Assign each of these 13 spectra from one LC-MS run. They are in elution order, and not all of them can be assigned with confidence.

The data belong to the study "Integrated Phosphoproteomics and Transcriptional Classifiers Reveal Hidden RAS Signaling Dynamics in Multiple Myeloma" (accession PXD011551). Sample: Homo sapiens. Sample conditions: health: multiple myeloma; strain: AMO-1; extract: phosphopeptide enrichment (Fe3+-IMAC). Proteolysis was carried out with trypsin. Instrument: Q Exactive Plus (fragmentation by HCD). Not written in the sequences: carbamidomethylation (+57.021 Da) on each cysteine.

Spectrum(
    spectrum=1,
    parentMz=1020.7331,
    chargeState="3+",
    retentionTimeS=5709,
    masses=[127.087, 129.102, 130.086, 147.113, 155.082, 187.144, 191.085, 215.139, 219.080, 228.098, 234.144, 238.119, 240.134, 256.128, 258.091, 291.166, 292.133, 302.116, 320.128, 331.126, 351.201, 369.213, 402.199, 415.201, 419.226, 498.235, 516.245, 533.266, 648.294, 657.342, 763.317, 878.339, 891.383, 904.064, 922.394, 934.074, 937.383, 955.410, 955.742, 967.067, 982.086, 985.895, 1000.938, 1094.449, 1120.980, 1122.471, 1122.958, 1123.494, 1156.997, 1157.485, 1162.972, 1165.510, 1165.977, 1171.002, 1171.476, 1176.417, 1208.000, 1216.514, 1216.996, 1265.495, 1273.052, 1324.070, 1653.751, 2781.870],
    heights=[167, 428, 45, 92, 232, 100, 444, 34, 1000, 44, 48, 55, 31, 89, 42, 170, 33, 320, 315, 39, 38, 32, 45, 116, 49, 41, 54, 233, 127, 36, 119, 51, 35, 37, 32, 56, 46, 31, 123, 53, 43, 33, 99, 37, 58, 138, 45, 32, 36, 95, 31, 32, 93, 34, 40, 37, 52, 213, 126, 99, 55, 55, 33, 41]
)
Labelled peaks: 147.113 = y1, 234.144 = y2, 291.166 = y3, 419.226 = y4, 533.266 = y5, 648.294 = y6, 763.317 = y7, 878.339 = y8, 219.080 = b2, 320.128 = b3, 129.102 = y1-H2O, 130.086 = y1-NH3, 402.199 = y4-NH3, 1265.495 = y23-H3PO4++, 155.082 = b2-CH4SO, 256.128 = b3-CH4SO, 302.116 = b3-H2O, 369.213 = b4-CH4SO, 415.201 = b4-H2O, 516.245 = b5-H2O, 191.085 = a2, 292.133 = a3, 187.144 = int TL-CO, 215.139 = int TL, 331.126 = int SGGE
Peptide: M(+15.99)ATLTSGGEKPNKDLES(+79.97)CS(+79.97)DDDNQGSK
P(correct): 75%
Lower-ranked matches: M(+15.99)ATLTS(+79.97)GGEKPNKDLES(+79.97)CSDDDNQGSK (confidence 5%)
The doubt is over which residue is modified.

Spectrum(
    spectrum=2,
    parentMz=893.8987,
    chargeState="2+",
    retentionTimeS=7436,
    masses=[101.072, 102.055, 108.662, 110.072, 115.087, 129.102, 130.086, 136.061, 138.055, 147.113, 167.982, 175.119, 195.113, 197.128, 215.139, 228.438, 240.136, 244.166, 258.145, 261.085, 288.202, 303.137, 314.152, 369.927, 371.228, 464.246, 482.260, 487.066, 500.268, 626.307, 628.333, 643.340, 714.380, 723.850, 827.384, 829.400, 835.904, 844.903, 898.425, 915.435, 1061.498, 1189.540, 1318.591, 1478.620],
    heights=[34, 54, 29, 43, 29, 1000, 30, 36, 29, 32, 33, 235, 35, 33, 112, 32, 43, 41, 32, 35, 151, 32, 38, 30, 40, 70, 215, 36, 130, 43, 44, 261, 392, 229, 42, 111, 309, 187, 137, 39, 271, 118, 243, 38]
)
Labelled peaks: 175.119 = y1, 288.202 = y2, 643.340 = y5, 714.380 = y6, 829.400 = y7, 371.228 = b3, 500.268 = b4, 628.333 = b5, 626.307 = y5-NH3, 898.425 = y8-H3PO4, 1061.498 = y9-H3PO4, 1189.540 = y10-H3PO4, 1318.591 = y11-H3PO4, 723.850 = y12-H3PO4++, 482.260 = b4-H2O, 102.055 = a1, 215.139 = a2, 844.903 = prec-H3PO4++, 240.136 = int KE-H2O, 258.145 = int KE, 101.072 = immonium Q
Peptide: ELKEQYS(+79.97)DAPEEIR
P(correct): 99%
Mass error: +0.3 ppm
Backbone bonds with an ion: 8 of 13
Order not fixed by the main ion series: E1-K3, Y6-S7, P10-E12

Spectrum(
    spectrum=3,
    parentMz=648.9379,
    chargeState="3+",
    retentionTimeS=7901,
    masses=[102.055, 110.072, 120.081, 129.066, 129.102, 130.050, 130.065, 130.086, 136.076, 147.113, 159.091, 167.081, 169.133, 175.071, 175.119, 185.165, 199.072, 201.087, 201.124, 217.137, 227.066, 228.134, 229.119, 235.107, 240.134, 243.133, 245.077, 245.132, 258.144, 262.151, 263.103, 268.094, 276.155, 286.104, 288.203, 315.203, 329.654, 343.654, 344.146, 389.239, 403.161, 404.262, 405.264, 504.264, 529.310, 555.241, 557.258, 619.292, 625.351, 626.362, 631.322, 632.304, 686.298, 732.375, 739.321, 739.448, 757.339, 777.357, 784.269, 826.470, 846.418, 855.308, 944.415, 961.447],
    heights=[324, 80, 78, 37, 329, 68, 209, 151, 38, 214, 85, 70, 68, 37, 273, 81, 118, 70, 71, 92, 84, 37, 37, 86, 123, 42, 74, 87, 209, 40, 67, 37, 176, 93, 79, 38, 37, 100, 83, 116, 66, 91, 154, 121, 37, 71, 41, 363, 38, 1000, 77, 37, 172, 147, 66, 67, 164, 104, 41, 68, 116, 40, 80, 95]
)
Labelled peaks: 147.113 = y1, 276.155 = y2, 389.239 = y3, 504.264 = y4, 619.292 = y5, 732.375 = y6, 846.418 = y7, 961.447 = y8, 258.144 = b2, 784.269 = b6, 855.308 = b7, 129.102 = y1-H2O, 130.086 = y1-NH3, 944.415 = y8-NH3, 240.134 = b2-H2O, 557.258 = b5-H3PO4, 686.298 = b6-H3PO4, 343.654 = b6-H3PO4++, 757.339 = b7-H3PO4, 344.146 = int LDD, 102.055 = immonium E
Peptide: KETES(+79.97)EAEDNLDDLEK
P(correct): 55%
Lower-ranked matches: KET(+79.97)ESEAEDNLDDLEK (confidence 45%)
The doubt is over which residue is modified.

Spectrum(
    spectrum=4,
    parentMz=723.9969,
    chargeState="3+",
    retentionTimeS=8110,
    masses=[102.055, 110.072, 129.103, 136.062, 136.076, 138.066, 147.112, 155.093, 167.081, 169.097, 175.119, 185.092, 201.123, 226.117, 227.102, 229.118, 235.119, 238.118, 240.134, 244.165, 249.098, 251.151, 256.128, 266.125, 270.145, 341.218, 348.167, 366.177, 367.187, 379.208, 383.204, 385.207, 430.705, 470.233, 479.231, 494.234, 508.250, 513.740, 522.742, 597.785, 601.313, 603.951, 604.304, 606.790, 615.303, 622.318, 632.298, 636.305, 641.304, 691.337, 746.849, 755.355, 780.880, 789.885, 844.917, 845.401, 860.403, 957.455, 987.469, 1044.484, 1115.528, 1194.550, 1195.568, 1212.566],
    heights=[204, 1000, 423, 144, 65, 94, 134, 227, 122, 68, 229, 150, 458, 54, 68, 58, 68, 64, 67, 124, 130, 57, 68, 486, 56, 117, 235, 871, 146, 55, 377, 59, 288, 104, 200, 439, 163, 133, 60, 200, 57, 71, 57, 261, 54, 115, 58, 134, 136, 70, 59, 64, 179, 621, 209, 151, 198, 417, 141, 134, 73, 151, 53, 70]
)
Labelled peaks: 175.119 = y1, 226.117 = y3++, 508.250 = y4, 636.305 = y5, 860.403 = y7, 430.705 = y7++, 957.455 = y8, 479.231 = y8++, 1044.484 = y9, 522.742 = y9++, 1115.528 = y10, 1212.566 = y11, 606.790 = y11++, 229.118 = b2, 366.177 = b3, 494.234 = b4, 513.740 = y9-H2O++, 1194.550 = y11-H2O, 597.785 = y11-H2O++, 641.304 = y12-H3PO4++, 789.885 = y15-H3PO4++, 348.167 = b3-H2O, 201.123 = a2, 691.337 = prec-H3PO4+++, 167.081 = int PS-H2O, 169.097 = int PA, 185.092 = int PS, 235.119 = int PH, 238.118 = int PAS-H2O, 251.151 = int LH, 256.128 = int PAS, 266.125 = int HQ, 379.208 = int LHQ, 102.055 = immonium E, 110.072 = immonium H
Peptide: DLHQPSLS(+79.97)PASPHSQGFER
P(correct): 95%
Mass error: +2.2 ppm
Backbone bonds with an ion: 12 of 18
Order not fixed by the main ion series: D1-L2, P5-S8, H13-S14, F17-E18

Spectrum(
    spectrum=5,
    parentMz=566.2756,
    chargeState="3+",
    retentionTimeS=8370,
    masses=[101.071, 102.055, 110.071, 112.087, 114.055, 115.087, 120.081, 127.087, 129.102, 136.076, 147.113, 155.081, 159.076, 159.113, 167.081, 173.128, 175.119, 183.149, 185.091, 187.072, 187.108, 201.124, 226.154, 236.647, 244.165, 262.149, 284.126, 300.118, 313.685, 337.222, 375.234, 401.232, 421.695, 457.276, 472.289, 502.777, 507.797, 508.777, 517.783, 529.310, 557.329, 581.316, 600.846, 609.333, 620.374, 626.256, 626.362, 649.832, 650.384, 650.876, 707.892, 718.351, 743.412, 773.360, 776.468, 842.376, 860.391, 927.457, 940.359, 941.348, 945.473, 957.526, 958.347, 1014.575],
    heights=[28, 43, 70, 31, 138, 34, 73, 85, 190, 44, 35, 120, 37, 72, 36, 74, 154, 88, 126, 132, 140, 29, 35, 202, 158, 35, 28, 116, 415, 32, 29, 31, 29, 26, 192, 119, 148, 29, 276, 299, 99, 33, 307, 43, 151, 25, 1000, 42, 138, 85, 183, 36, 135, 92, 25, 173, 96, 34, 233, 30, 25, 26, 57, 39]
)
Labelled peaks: 175.119 = y1, 262.149 = y2, 375.234 = y3, 472.289 = y4, 236.647 = y4++, 529.310 = y5, 626.362 = y6, 313.685 = y6++, 401.232 = b3, 609.333 = y6-NH3, 773.360 = b7-H3PO4, 860.391 = b8-H3PO4, 940.359 = b8-H2O, 941.348 = b8-NH3, 127.087 = int PG-CO, 155.081 = int PG, 173.128 = int SL-CO, 201.124 = int SL, 112.087 = immonium R-NH3
Peptide: LMRSS(+79.97)TDSLPGPISR
P(correct): 35%
Lower-ranked matches: LMRSST(+79.97)DSLPGPISR (confidence 30%); LMRS(+79.97)STDSLPGPISR (confidence 30%)
The doubt is over which residue is modified.

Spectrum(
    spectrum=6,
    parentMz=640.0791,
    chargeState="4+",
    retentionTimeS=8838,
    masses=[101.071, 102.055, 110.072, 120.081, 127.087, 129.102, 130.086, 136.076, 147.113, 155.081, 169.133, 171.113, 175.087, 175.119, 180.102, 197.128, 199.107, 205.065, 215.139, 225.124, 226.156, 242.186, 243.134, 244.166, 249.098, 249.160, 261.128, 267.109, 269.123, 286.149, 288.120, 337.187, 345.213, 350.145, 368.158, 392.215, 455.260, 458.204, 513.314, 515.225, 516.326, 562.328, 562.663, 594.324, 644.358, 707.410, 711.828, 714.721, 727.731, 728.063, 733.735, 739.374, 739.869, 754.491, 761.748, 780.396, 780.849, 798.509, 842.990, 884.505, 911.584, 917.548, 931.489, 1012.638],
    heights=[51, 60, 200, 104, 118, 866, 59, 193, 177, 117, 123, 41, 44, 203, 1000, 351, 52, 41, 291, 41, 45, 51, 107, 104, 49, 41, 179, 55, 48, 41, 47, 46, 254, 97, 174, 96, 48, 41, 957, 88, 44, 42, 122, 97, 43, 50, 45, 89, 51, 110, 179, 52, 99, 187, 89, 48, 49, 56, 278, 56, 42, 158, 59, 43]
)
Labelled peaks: 175.119 = y1, 513.314 = y4, 754.491 = y6, 917.548 = y7, 842.990 = y14++, 562.328 = y14+++, 261.128 = b2, 286.149 = y2-NH3, 884.505 = y15-H3PO4++, 197.128 = b2-CH4SO, 269.123 = int GPN, 101.071 = immonium Q, 102.055 = immonium E, 136.076 = immonium Y
Peptide: IM(+15.99)GPNYT(+79.97)PGKKEDLYLKPIQR
P(correct): 85%
Lower-ranked matches: IM(+15.99)GPNY(+79.97)TPGKKEDLYLKPIQR (confidence 5%)
The doubt is over which residue is modified.
Mass error: +2.4 ppm
Backbone bonds with an ion: 6 of 20
Order not fixed by the main ion series: I1-M2, G3-T7, P8-L14, L16-K17, P18-Q20

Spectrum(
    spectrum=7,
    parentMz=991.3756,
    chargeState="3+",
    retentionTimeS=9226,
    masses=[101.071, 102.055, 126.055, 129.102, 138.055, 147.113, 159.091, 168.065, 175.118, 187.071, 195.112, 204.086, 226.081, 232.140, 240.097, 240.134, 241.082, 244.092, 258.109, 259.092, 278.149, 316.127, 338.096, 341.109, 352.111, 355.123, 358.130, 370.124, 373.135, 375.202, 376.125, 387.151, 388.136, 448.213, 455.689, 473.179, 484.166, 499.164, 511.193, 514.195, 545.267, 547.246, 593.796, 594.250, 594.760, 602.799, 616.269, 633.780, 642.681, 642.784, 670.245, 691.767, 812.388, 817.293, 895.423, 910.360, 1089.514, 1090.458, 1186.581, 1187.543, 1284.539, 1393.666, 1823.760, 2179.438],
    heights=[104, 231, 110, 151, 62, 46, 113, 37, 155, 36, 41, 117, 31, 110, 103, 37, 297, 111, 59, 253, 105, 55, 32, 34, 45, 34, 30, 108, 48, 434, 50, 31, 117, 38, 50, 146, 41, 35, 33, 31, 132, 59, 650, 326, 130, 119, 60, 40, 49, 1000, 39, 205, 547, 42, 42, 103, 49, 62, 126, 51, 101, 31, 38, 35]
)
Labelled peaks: 175.118 = y1, 232.140 = y2, 547.246 = y5, 910.360 = y8, 455.689 = y8++, 691.767 = y12++, 316.127 = b2, 817.293 = b6, 616.269 = y6-H3PO4, 812.388 = y8-H3PO4, 1090.458 = y10-H3PO4, 594.250 = y11-H3PO4++, 1284.539 = y12-H3PO4, 642.784 = y12-H3PO4++, 670.245 = b5-H2O, 355.123 = int ENE-H2O, 370.124 = int EEE-H2O, 373.135 = int ENE, 376.125 = int PPT(+79.97), 387.151 = int EEQ, 388.136 = int EEE, 473.179 = int PPPT(+79.97), 101.071 = immonium Q, 102.055 = immonium E, 159.091 = immonium W
Peptide: WENEEEEEEEEQPPPT(+79.97)PVS(+79.97)GEEGR
P(correct): 90%
Mass error: +3.1 ppm
Backbone bonds with an ion: 7 of 23
Order not fixed by the main ion series: W1-E2, N3-E6, E7-Q12, P13-T16, P17-S19, G20-E22

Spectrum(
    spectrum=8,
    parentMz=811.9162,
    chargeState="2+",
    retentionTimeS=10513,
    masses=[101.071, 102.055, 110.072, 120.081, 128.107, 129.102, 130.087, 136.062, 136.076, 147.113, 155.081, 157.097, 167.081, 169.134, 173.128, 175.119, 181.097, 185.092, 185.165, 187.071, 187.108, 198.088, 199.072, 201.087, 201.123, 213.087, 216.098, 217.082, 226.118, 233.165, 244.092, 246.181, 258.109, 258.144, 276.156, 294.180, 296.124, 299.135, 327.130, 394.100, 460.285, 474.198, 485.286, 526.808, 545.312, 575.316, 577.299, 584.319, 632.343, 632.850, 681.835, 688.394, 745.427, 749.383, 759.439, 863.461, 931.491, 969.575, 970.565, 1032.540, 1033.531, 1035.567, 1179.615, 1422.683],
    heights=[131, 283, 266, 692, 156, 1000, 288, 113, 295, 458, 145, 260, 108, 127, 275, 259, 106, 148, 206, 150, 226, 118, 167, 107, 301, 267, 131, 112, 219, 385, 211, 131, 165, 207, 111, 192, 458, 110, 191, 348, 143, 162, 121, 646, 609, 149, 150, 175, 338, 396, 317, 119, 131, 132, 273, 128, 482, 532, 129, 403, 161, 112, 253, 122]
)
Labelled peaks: 147.113 = y1, 460.285 = y4, 575.316 = y5, 688.394 = y6, 759.439 = y7, 969.575 = y9, 485.286 = y9++, 681.835 = y12++, 129.102 = y1-H2O, 130.087 = y1-NH3, 526.808 = y10-H3PO4++, 584.319 = y11-H3PO4++, 632.850 = y12-H3PO4++, 233.165 = a2, 394.100 = int PDT(+79.97), 120.081 = immonium F
Peptide: LFPDT(+79.97)PLALDANKK
P(correct): 99%
Mass error: +3.8 ppm
Backbone bonds with an ion: 7 of 13
Order not fixed by the main ion series: L1-F2, P3-T5, P6-L7, A11-K13

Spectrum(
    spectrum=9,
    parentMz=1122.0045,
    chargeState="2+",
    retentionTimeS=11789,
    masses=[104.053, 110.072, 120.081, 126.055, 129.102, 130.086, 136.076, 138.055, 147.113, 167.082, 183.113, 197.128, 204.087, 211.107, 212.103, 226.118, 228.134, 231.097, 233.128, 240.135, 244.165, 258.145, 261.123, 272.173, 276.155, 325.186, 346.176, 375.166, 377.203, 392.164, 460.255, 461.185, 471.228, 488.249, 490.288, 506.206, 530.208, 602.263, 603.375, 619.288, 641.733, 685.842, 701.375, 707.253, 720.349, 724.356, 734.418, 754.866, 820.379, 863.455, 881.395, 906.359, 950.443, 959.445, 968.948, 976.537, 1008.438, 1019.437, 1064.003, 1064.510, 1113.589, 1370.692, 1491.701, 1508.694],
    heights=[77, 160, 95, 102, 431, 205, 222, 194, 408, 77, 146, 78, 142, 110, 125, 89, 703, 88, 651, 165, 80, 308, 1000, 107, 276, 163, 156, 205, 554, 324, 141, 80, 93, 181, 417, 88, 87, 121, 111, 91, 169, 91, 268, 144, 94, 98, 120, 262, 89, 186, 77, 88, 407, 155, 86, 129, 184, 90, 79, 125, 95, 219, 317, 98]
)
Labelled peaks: 147.113 = y1, 276.155 = y2, 377.203 = y3, 490.288 = y4, 603.375 = y5, 734.418 = y6, 863.455 = y7, 976.537 = y8, 1113.589 = y9, 1370.692 = y11, 685.842 = y11++, 1008.438 = y16++, 228.134 = b2, 325.186 = b3, 488.249 = b4, 619.288 = b5, 129.102 = y1-H2O, 130.086 = y1-NH3, 258.145 = y2-H2O, 720.349 = y12-H3PO4++, 959.445 = y16-H3PO4++, 211.107 = b2-NH3, 471.228 = b4-NH3, 602.263 = b5-NH3, 460.255 = a4, 212.103 = int NP, 231.097 = int TE, 233.128 = int PY-CO, 261.123 = int PY, 375.166 = int NPY, 392.164 = int PYM, 506.206 = int NPYM, 104.053 = immonium M, 110.072 = immonium H, 136.076 = immonium Y
Peptide: INPYMSS(+79.97)PCHIEMILTEK
P(correct): 90%
Lower-ranked matches: INPYMS(+79.97)SPCHIEMILTEK (confidence 5%)
The doubt is over which residue is modified.
Mass error: +3.2 ppm
Backbone bonds with an ion: 14 of 17
Order not fixed by the main ion series: I1-N2, S6-S7, P8-C9

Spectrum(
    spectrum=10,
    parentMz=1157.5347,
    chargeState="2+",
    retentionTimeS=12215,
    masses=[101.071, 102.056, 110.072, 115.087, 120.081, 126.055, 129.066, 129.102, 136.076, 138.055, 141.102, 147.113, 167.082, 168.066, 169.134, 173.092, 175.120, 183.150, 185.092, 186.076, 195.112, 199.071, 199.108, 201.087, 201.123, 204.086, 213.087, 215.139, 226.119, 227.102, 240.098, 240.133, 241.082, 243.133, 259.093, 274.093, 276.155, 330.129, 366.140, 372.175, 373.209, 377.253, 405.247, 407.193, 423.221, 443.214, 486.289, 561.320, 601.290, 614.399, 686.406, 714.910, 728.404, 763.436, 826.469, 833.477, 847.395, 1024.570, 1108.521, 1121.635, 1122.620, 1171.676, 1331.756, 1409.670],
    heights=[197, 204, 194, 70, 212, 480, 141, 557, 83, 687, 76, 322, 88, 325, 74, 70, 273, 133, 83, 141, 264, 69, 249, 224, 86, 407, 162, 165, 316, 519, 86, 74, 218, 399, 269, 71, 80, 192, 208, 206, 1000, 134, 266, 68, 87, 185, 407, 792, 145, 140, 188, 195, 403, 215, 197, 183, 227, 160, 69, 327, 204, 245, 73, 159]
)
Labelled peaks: 147.113 = y1, 276.155 = y2, 373.209 = y3, 486.289 = y4, 686.406 = y6, 833.477 = y7, 1171.676 = y10, 243.133 = b2, 372.175 = b3, 443.214 = b4, 129.102 = y1-H2O, 215.139 = a2, 330.129 = int EEA, 101.071 = immonium Q, 102.056 = immonium E, 120.081 = immonium F
Peptide: IEEAMDGSET(+79.97)PQLFTVLPEK
P(correct): 80%
Lower-ranked matches: IEEAMDGS(+79.97)ETPQLFTVLPEK (confidence 20%)
The doubt is over which residue is modified.

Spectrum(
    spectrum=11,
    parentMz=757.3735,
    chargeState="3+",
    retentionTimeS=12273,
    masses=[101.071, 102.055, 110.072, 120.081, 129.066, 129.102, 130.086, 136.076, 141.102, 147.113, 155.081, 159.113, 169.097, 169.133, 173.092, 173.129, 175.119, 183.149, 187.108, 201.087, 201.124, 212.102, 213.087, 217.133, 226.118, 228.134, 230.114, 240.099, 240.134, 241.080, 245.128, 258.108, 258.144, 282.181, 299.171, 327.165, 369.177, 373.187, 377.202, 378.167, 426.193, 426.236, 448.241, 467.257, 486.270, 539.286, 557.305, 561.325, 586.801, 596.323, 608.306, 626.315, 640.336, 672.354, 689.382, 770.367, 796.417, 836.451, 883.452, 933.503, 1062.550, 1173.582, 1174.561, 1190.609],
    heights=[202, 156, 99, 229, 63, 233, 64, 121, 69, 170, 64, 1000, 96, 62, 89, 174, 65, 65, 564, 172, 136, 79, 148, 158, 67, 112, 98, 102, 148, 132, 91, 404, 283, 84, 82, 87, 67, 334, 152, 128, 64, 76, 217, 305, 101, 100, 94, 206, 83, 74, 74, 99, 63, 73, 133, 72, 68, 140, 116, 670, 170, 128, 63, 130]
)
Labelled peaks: 147.113 = y1, 377.202 = y3, 448.241 = y4, 561.325 = y5, 689.382 = y6, 836.451 = y7, 933.503 = y8, 467.257 = y8++, 1062.550 = y9, 1190.609 = y10, 187.108 = b2, 258.144 = b3, 129.102 = y1-H2O, 130.086 = y1-NH3, 672.354 = y6-NH3, 1173.582 = y10-NH3, 586.801 = y10-H2O++, 169.097 = b2-H2O, 240.134 = b3-H2O, 369.177 = b4-H2O, 426.193 = b5-H2O, 539.286 = b6-H2O, 626.315 = b7-H2O, 770.367 = b9-H3PO4, 883.452 = b10-H3PO4, 159.113 = a2, 155.081 = int AT-H2O, 173.092 = int AT, 173.129 = int LS-CO, 201.087 = int AE, 201.124 = int LS, 217.133 = int PF-CO, 228.134 = int VQ, 230.114 = int QE-CO, 240.099 = int QE-H2O, 245.128 = int PF, 258.108 = int QE, 373.187 = int PFQ, 486.270 = int PFQL, 557.305 = int PFQLA, 101.071 = immonium Q, 102.055 = immonium E, 120.081 = immonium F
Peptide: SVAEGLSGS(+79.97)LVQEPFQLATEK
P(correct): 40%
Lower-ranked matches: SVAEGLS(+79.97)GSLVQEPFQLATEK (confidence 30%); S(+79.97)VAEGLSGSLVQEPFQLATEK (confidence 25%)
The doubt is over which residue is modified.

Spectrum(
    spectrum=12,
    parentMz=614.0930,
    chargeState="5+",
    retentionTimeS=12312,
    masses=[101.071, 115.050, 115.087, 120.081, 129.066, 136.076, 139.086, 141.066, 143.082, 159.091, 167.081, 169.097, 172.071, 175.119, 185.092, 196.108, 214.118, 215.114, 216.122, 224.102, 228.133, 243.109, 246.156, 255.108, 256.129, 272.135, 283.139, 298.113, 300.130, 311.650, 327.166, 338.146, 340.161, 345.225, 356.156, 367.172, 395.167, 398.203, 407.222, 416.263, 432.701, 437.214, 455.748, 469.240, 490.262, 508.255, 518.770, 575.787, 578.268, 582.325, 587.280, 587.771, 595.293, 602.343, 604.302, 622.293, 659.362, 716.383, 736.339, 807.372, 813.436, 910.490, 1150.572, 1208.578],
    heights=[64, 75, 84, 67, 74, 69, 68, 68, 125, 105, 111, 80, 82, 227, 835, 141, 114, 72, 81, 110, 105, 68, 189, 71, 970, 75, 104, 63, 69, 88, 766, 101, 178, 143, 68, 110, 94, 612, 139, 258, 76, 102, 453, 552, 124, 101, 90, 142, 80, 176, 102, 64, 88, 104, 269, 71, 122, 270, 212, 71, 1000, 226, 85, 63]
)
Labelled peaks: 175.119 = y1, 246.156 = y2, 345.225 = y3, 416.263 = y4, 602.343 = y5, 659.362 = y6, 716.383 = y7, 813.436 = y8, 407.222 = y8++, 910.490 = y9, 455.748 = y9++, 185.092 = b2, 256.129 = b3, 327.166 = b4, 398.203 = b5, 469.240 = b6, 582.325 = b7, 490.262 = y10-H3PO4++, 518.770 = y11-H3PO4++, 1150.572 = y13-H3PO4, 575.787 = y13-H3PO4++, 604.302 = y14-H3PO4++, 167.081 = b2-H2O, 228.133 = a3, 101.071 = int GA-CO, 115.050 = int GG, 115.087 = int AA-CO, 129.066 = int GA, 143.082 = int AA, 169.097 = int PA, 172.071 = int GGG, 214.118 = int AAA, 243.109 = int AGGG, 283.139 = int PAGG, 340.161 = int PAGGG, 437.214 = int PPAGGG, 159.091 = immonium W
Peptide: (+42.01)-AAAAAALSGAGTPPAGGGAGGGGAGGGGS(+79.97)PPGGWAVAR
P(correct): 99%
Mass error: +5.9 ppm
Backbone bonds with an ion: 15 of 37
Order not fixed by the main ion series: A1-A2, S8-S29

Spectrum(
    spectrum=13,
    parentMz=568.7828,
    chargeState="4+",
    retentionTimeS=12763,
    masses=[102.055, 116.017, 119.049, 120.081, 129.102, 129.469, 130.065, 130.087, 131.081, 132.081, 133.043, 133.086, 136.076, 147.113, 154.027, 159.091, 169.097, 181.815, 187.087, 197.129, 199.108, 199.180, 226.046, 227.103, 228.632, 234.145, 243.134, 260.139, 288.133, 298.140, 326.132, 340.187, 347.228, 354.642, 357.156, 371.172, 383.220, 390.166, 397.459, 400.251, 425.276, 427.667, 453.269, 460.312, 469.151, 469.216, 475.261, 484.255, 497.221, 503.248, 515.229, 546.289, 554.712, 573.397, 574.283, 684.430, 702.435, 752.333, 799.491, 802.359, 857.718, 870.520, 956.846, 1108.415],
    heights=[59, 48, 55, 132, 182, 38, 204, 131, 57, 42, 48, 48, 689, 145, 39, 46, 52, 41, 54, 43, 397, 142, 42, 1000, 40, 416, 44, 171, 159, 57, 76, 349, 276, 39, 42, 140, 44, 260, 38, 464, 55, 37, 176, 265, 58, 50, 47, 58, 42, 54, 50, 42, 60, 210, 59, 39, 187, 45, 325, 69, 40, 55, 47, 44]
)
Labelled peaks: 147.113 = y1, 234.145 = y2, 347.228 = y3, 460.312 = y4, 573.397 = y5, 702.435 = y6, 799.491 = y7, 400.251 = y7++, 288.133 = b2, 469.151 = b3, 129.102 = y1-H2O, 130.087 = y1-NH3, 684.430 = y6-H2O, 371.172 = b3-H3PO4, 484.255 = b4-H3PO4, 802.359 = b7-H3PO4, 1108.415 = b9-H2O, 260.139 = a2, 169.097 = int AP, 199.108 = int TP, 227.103 = int PE, 243.134 = int EI, 298.140 = int APE, 340.187 = int PEI, 390.166 = int PEY, 453.269 = int PEII, 503.248 = int PEYL, 574.283 = int PEYLA, 102.055 = immonium E, 133.043 = immonium C(cam), 136.076 = immonium Y, 159.091 = immonium W
Peptide: TWT(+79.97)LCGTPEYLAPEIILSK
P(correct): 65%
Lower-ranked matches: TWTLCGT(+79.97)PEYLAPEIILSK (confidence 30%)
The doubt is over which residue is modified.